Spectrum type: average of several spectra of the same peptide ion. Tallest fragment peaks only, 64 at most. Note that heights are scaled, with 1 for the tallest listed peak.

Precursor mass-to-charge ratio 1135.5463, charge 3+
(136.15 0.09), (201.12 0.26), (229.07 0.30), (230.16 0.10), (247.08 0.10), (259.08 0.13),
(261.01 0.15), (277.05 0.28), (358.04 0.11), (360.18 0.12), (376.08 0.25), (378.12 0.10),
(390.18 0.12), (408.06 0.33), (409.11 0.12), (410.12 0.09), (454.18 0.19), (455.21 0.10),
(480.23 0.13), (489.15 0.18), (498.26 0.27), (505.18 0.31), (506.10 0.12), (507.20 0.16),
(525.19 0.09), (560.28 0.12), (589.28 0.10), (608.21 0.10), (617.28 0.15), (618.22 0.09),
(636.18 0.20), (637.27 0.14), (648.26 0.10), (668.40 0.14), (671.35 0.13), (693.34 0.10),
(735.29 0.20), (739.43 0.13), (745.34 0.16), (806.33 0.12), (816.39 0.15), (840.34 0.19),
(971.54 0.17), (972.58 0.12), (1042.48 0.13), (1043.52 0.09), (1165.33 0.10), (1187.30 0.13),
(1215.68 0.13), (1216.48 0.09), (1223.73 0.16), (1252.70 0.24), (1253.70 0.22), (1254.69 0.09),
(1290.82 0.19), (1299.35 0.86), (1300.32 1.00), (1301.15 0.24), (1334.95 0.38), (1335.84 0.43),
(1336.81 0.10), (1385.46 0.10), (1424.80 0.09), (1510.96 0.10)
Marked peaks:
- 1300.32: y26^2
- 1335.84: y27^2
- 505.18: b4
- 229.07: b2
- 498.26: y4
- 201.12: a2
- 376.08: b3
- 1252.70: y12
- 1253.70: y12+i
- 636.18: b5
- 735.29: b6
- 840.34: b16^2 or y8
- 971.54: y9
- 668.40: y6
- 480.23: y4-H2O
- 739.43: y7
- 1042.48: y10
- 506.10: b4+i
- 806.33: b7
- 972.58: y9+i
- 358.04: b3-H2O
- 1385.46: y28^2
- 608.21: a5
- 136.15: Y immonium
- 1424.80: y14
- 1043.52: y10+i
Match: DIM[+15.9949]EMVAPAGPMYQ[+0.9840]AGTLSGN[+0.9840]PLAMTAGIHTLK
Reliability: moderate
Lower-ranked matches: DIMEM[+15.9949]VAPAGPMYQ[+0.9840]AGTLSGN[+0.9840]PLAMTAGIHTLK, very weak

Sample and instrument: Taxon: Zea mays. Dissociation method: HCD. The fragment scans are low resolution (about ±0.5 m/z).